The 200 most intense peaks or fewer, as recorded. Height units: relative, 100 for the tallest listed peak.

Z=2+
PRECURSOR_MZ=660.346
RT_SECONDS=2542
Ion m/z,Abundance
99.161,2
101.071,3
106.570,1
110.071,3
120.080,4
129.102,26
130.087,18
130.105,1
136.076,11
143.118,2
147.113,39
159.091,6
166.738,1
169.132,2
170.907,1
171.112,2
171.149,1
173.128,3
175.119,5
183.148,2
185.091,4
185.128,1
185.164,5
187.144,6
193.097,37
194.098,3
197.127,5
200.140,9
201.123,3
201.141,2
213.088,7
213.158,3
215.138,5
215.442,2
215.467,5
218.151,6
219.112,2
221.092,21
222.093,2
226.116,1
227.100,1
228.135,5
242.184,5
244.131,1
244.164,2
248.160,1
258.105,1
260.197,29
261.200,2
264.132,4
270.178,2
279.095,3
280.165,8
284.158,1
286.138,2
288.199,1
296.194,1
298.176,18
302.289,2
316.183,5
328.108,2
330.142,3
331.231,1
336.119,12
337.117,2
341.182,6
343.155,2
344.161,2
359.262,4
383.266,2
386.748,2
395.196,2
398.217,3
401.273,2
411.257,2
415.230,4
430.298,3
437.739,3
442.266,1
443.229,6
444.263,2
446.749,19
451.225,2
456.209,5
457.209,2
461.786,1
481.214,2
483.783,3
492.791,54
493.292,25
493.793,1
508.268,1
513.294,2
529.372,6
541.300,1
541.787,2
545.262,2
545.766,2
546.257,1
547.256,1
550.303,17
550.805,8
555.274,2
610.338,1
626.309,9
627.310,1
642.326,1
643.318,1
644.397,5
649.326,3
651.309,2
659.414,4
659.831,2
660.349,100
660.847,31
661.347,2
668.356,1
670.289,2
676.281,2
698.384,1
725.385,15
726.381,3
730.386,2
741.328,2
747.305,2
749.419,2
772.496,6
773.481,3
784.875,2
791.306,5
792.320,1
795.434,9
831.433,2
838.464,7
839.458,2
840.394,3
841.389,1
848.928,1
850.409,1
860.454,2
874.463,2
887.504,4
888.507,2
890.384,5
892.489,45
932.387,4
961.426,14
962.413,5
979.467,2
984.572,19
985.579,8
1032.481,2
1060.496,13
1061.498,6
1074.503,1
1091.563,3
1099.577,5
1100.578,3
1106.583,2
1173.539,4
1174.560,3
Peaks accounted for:
* 147.113 = y1 +K
* 260.197 = y2 +L
* 359.262 = y3 +V
* 430.298 = y4 +A
* 529.372 = y5 +V
* 644.397 = y6 +D
* 772.496 = y7 +K
* 386.748 = y7++
* 444.263 = y8++ +D
* 984.572 = y9 +P
* 492.791 = y9++
* 550.303 = y10++ +D
* 221.092 = b2 +GY
* 336.119 = b3 +D
* 890.384 = b8
* 961.426 = b9 +A
* 481.214 = b9++
* 1060.496 = b10 +V
* 129.102 = y1-H2O
* 130.087 = y1-NH3
* 242.184 = y2-H2O
* 483.783 = y9-H2O++
* 541.300 = y10-H2O++
* 541.787 = y10-NH3++
* 330.142 = b6-NH3++
* 193.097 = a2
* 660.349 = precursor++
* 143.118 = internal VA-CO
* 171.112 = internal VA
* 185.091 = internal DP-CO
* 185.164 = internal VL-CO
* 213.088 = internal DP
* 213.158 = internal VL
* 244.131 = internal DK
* 286.138 = internal DVA
* 341.182 = internal PDK
* 383.266 = internal VAVL
* 456.209 = internal DPDK
* 555.274 = internal PDKDV
* 136.076 = immonium Y
* 130.105 = y1-H2O isotope
* 194.098 = a2 isotope
* 261.200 = y2 isotope
* 457.209 = internal DPDK isotope
* 493.292 = y9++ isotope
* 493.793 = y9++ 2nd isotope
* 550.805 = y10++ isotope
* 660.847 = precursor++ isotope
* 661.347 = precursor++ 2nd isotope
* 985.579 = y9 isotope
* 1061.498 = b10 isotope
Top candidate: GYDPDKDVAVLK
Estimated probability: 99%
Alternative assignments: nothing close
Formula: C59H94N14O20
Monoisotopic mass: 1318.6769 Da
Intensity explained: 61%
Protein: Serine type protease, similar to Protease Do-like 1, chloroplast (Esi_0142_0050, D7FK95)
Taxon: Ectocarpus siliculosus
Likely interfering peptide: LTTLPPGAQPTPK (2+), giving b2 215.138, y2 244.164, y4 442.266, y7 698.384, y8 795.434, y9 892.489

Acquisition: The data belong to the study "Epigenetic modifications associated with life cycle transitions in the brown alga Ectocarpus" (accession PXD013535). Material from Ectocarpus siliculosus was analysed. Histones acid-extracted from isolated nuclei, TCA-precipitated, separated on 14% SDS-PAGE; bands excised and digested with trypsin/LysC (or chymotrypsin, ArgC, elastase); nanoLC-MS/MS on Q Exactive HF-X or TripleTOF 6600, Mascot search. Digestion: trypsin. Acquired on Q Exactive HF-X with HCD.